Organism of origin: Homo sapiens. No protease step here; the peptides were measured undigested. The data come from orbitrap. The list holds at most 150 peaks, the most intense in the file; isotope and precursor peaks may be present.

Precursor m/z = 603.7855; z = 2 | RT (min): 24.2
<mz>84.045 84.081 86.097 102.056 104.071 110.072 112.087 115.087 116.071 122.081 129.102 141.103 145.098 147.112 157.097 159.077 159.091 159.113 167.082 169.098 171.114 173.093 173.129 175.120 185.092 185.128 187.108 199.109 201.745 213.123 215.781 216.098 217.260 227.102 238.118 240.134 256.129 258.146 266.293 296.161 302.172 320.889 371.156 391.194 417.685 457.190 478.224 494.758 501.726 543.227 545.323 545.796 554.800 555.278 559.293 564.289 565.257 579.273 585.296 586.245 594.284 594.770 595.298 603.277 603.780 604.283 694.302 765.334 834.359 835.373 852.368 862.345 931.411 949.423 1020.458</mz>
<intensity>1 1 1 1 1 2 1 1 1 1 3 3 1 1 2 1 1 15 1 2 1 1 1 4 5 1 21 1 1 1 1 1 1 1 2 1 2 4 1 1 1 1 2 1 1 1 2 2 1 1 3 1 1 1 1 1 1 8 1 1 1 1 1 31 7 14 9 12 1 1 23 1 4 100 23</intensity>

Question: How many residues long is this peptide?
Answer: Residue count: 12.

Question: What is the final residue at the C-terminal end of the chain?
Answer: It is arginine (R).

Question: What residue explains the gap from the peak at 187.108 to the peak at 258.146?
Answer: The step is 71.038; alanine (A) has residue mass 71.037 and matches it.

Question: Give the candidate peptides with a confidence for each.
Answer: SVAPSADTSSER (prob. 0.99)

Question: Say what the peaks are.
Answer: imm. E-H2O = 84.05 | imm. E = 102.06 | imm. R-NH3 = 112.09 | internal-PS-CO = 157.10 | internal-SA = 159.08 | a_2 = 159.11 | internal-PS-H2O = 167.08 | b_2-H2O = 169.10 | internal-VA = 171.11 | y_1 = 175.12 | internal-PS = 185.09 | b_2 = 187.11 | internal-APS-H2O = 238.12 | b_3-H2O = 240.13 | internal-APS = 256.13 | b_3 = 258.15 | internal-PSAD = 371.16 | y_3 = 391.19 | y_8-H2O++ = 417.69 | y_4 = 478.22 | y_10-H2O++ = 501.73 | y_5 = 579.27 | prec-H2O++ = 594.77 | prec++ = 603.78 | y_6 = 694.30 | y_7 = 765.33 | y_8-H2O = 834.36 | y_8 = 852.37 | y_9-H2O = 931.41 | y_9 = 949.42 | y_10 = 1020.46

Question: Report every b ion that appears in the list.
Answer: b2 and b3.

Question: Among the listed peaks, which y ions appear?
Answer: y1, y3, y4, y5, y6, y7, y8, y9 and y10.

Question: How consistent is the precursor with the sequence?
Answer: Theoretical m/z = 603.7835, thus error = +3.3 ppm.